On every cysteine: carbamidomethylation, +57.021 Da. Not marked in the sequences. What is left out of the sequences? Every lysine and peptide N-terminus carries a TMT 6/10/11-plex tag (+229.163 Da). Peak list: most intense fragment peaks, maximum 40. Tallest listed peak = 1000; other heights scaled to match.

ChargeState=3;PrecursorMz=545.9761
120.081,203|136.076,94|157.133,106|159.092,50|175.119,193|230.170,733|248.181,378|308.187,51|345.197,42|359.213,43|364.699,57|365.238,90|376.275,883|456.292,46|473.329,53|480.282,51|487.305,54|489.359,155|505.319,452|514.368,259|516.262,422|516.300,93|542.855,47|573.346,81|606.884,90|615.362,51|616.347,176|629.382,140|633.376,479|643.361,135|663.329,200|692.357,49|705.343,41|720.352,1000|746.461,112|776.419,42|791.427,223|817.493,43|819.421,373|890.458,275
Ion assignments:
mz,ion
120.081,immonium F
230.170,whole tag
308.187,y3-H2O²⁺
376.275,y1
487.305,y2-H2O
505.319,y2
516.262,b3
615.362,y3-H2O
616.347,y3-NH3
633.376,y3
663.329,b4
692.357,a5
720.352,b5
746.461,y4
791.427,a6
817.493,y5
819.421,b6
890.458,b7
First choice: GNDFGVAIQEK
Confidence: near certain
Other candidates: nothing close
Modifications: only the fixed ones
Formula: C67[13C]8H120N16[15N]2O22
Calculated mass: 1634.9034 Da
Error: +1.9 ppm
Share of listed intensity explained: 72%
Protein match: Proteasome activator complex subunit 2 (PSME2, Q9UL46)
Termini: one end was not made by the enzyme
Order not fixed by the main ion series: G1-D3

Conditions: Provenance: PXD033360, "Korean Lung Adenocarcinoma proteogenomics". Sampled organism(s): Homo sapiens. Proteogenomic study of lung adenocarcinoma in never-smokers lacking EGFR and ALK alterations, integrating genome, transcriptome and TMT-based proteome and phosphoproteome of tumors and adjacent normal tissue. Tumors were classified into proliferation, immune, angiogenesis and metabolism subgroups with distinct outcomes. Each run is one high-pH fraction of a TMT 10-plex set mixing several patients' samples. The sample: material: lung tissue; clinical group: never-smoker lung adenocarcinoma without EGFR or ALK alteration; extract: tryptic peptides, high-pH reversed-phase fraction, global proteome; fraction: 13. Enzyme used for proteolysis: trypsin. The measurements used Q Exactive as the mass spectrometer and HCD for fragmentation.